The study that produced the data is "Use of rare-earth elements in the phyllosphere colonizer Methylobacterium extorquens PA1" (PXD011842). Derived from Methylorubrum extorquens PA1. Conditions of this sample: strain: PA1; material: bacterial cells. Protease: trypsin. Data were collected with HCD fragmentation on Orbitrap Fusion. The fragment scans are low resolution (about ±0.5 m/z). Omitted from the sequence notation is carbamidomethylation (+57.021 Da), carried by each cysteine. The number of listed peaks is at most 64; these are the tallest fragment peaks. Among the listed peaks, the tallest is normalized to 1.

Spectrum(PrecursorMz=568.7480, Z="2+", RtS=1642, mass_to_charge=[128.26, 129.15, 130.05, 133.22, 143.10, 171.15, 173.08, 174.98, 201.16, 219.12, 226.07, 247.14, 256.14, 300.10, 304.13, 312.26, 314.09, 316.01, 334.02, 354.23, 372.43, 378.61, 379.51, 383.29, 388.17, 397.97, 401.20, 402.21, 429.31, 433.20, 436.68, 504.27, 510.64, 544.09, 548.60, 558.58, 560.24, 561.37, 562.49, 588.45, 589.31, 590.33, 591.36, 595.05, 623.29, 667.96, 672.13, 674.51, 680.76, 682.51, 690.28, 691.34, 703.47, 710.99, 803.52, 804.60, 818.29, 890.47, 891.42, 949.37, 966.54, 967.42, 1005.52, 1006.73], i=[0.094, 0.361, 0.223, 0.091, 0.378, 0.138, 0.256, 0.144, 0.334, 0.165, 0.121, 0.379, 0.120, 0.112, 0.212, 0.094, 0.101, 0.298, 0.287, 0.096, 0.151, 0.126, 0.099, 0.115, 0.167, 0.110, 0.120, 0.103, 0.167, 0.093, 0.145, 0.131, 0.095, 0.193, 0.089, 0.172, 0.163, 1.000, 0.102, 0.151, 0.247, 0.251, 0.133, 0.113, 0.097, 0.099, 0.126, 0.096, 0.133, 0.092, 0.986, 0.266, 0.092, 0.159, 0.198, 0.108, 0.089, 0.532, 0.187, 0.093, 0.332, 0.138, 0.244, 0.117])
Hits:
  MDSLEGAEER (high, 99%)
Formula: C44H73N13O20S | Calculated monoisotopic mass: 1135.4816 Da | Precursor error: -0.1 ppm | Intensity explained: 44% | Cleavages seen: 9 of 9 | Source protein: Uncharacterized protein (KEC54_14515, A0A1P8QTX8) | Species: Methylorubrum extorquens | Observed mass: 1135.481 Da | Residues the ladder does not order: none
What each peak is: 174.98 y1, 219.12 a2, 247.14 b2, 304.13 y2, 316.01 b3-18, 334.02 b3, 429.31 b4-18, 433.20 y3, 504.27 y4, 561.37 y5, 562.49 y5+i, 690.28 y6, 691.34 y6+i, 803.52 y7, 804.60 y7+i, 890.47 y8, 891.42 y8+i, 1005.52 y9